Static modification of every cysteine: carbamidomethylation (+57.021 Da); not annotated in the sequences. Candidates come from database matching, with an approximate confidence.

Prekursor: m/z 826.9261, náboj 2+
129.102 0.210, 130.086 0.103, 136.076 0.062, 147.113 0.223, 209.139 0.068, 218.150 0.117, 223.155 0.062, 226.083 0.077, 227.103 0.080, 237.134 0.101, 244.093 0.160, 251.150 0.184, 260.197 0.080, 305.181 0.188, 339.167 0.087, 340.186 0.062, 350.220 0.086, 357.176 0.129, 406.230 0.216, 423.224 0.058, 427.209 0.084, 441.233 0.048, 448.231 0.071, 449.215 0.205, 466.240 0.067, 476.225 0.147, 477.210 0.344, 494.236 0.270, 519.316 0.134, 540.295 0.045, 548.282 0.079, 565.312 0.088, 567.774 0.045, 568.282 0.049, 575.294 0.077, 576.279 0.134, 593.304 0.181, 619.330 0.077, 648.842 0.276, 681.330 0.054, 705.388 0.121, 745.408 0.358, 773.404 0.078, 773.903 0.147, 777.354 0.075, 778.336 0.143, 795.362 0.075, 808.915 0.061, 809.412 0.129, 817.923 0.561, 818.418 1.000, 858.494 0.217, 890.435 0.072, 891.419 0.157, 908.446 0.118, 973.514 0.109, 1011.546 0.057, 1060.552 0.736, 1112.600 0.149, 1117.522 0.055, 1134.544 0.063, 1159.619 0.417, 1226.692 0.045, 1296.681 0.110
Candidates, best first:
#1 QDLHVSDLPELTSAK, probability 99%
Modified residues: none; Precursor error: -2.5 ppm; Intensity explained: 85%; Source protein: Electron transfer flavoprotein subunit alpha (NEMVEDRAFT_v1g181047, A7RR94); Protein positions: 210-224; Taxon: Nematostella vectensis
Ion assignments: precursor-NH3++ 818.418; y10+ 1060.552; precursor-H2O++ 817.923; y11+ 1159.619; y7+ 745.408; b4-NH3+ 477.210; y12++ 648.842; b4+ 494.236; y1+ 147.113; y8+ 858.494; y4+ 406.230; y1-H2O+ 129.102; y3+ 305.181; LH internal 251.150; b5+ 593.304; b2+ 244.093; b8-NH3+ 891.419; b4-H2O+ 476.225; b7-NH3+ 778.336; y5+ 519.316; b5-NH3+ 576.279; b3+ 357.176; y13++ 705.388; b8+ 908.446; y2+ 218.150; y12+ 1296.681; y9+ 973.514; y1-NH3+ 130.086; HV internal 237.134; a5+ 565.312; b3-H2O+ 339.167; LHV internal 350.220; PE internal 227.103; b5-H2O+ 575.294; b2-H2O+ 226.083; b7-H2O+ 777.354; b7+ 795.362; b8-H2O+ 890.435; HV-CO internal 209.139; a4+ 466.240; b10+ 1134.544; LH-CO internal 223.155; LPE internal 340.186; b10-NH3+ 1117.522; PELT internal 441.233; b10++ 567.774

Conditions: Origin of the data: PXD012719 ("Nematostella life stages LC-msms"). Species: Nematostella vectensis. Enzymatic digestion was performed using trypsin. The fragmentation method was HCD, and the measurements were made on Q Exactive.